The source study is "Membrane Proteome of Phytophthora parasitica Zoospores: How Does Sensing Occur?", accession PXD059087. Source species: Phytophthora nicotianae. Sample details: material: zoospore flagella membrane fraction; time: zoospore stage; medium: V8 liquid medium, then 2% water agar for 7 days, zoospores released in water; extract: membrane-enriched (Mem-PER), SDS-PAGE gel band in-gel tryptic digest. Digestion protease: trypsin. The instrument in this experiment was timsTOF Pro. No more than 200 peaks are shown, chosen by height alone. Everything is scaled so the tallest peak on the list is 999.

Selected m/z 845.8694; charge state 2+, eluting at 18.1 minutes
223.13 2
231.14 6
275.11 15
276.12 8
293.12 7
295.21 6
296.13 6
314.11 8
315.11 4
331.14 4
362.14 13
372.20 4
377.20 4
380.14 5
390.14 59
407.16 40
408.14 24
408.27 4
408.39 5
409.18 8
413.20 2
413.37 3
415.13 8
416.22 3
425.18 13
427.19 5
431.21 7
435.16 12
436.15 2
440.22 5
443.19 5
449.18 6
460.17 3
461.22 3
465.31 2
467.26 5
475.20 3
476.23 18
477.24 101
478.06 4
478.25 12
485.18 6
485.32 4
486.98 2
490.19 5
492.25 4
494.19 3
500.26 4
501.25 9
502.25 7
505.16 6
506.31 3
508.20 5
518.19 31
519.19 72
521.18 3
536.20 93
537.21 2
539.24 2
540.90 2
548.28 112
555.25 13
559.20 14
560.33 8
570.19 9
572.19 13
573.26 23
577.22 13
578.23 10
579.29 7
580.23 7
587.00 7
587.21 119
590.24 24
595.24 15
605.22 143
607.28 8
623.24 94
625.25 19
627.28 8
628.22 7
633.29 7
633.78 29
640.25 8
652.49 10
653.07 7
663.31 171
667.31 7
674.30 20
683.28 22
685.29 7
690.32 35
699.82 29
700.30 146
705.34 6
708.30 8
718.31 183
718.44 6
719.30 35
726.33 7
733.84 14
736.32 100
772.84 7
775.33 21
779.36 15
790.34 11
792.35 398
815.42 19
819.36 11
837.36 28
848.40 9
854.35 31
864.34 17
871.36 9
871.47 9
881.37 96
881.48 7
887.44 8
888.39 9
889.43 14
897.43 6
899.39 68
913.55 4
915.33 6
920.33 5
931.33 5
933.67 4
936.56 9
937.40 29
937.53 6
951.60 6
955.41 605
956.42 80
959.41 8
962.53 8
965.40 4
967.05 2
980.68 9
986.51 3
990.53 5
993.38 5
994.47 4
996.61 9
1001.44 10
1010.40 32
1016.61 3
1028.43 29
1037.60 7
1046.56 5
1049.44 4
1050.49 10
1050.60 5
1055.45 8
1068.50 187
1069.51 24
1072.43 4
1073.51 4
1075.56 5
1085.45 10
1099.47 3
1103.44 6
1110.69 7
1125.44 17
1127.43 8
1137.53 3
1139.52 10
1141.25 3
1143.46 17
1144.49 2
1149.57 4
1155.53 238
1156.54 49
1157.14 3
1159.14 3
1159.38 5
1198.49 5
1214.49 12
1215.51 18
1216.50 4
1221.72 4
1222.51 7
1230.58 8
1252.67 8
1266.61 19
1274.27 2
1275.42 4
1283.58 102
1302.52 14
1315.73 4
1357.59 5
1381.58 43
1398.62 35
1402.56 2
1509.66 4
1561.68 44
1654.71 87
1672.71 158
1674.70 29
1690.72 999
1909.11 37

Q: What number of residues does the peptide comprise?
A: 14 residues long.

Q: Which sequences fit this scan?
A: EYDQSLYEDASTNR
Match probability: 99%

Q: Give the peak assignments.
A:
b(2)-H2O	275.11
b(2)	293.12
y(3)-H2O	372.20
a(3)	380.14
b(3)-H2O	390.14
internal YDQ	407.16
b(3)	408.14
y(4)	477.24
y(4) M+1	478.25
internal QSLY	492.25
internal YDQS	494.19
a(4)	508.20
b(4)-H2O	518.19
b(4)	536.20
y(5)	548.28
a(5)	595.24
b(5)-H2O	605.22
b(5)	623.24
y(11)-H2O^2	633.29
y(11)-NH3^2	633.78
y(6)	663.31
y(12)^2	699.82
b(6)-H2O	718.31
b(6)-NH3	719.30
b(6)	736.32
y(13)-NH3^2	772.84
y(7)-NH3	775.33
y(7)	792.35
precursor-NH3^2	837.36
b(7)-H2O	881.37
b(7)	899.39
y(8)-H2O	937.40
y(8)	955.41
y(8) M+1	956.42
b(8)	1028.43
y(9)-H2O	1050.49
y(9)	1068.50
y(9) M+1	1069.51
b(9)-H2O	1125.44
y(10)-H2O	1137.53
b(9)	1143.46
y(10)	1155.53
y(10) M+1	1156.54
b(10)	1214.49
y(11)	1283.58
y(12)-NH3	1381.58
y(12)	1398.62
b(12)	1402.56
y(13)	1561.68
precursor	1690.72